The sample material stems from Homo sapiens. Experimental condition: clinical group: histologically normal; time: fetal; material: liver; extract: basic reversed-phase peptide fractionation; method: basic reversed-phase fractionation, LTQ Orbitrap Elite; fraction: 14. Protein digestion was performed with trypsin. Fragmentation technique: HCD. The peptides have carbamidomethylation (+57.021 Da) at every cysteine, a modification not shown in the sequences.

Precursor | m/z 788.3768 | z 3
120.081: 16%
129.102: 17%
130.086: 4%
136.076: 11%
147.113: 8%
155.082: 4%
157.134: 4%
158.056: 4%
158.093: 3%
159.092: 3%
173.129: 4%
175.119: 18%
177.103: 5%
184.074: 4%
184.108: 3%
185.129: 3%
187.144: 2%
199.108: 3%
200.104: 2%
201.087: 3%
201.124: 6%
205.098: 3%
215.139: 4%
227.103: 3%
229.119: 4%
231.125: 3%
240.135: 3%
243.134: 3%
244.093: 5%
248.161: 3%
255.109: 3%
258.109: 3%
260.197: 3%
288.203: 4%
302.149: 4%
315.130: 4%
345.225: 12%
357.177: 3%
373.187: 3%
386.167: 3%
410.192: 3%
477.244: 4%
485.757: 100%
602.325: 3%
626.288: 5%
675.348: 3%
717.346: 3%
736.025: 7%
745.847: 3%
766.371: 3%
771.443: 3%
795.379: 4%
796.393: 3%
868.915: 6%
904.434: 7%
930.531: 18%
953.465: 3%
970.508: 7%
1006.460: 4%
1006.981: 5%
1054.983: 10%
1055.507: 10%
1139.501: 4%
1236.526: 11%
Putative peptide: [+43.0058]-NPPGFAFVEFEDPRDAADAVR
ID confidence: 0.99
Calculated monoisotopic mass: 2362.0978 Da | Mass error: +4.5 ppm | Source protein: Serine/arginine-rich splicing factor 3 (SRSF3, P84103) | Location: 44-64 | Organism: Homo sapiens | Neutral mass: 2362.109 Da
What each peak is: immonium F at 120.081; internal-PG at 155.082; b1 at 158.056; y1-NH3 at 158.093; y1 at 175.119; internal-GF-CO at 177.103; internal-VE-CO at 201.124; internal-GF at 205.098; internal-VE at 229.119; b2 at 255.109; internal-DAA at 258.109; internal-PGF at 302.149; y3 at 345.225; internal-ADAV at 357.177; internal-PGFA at 373.187; y9-NH3 2+ at 477.244; y9 2+ at 485.757; y6 at 602.325; internal-PRDAAD at 626.288; y7 at 717.346; y20 3+ at 736.025; y13 2+ at 745.847; y14 2+ at 795.379; y15 2+ at 868.915; y16 2+ at 904.434; y9 at 970.508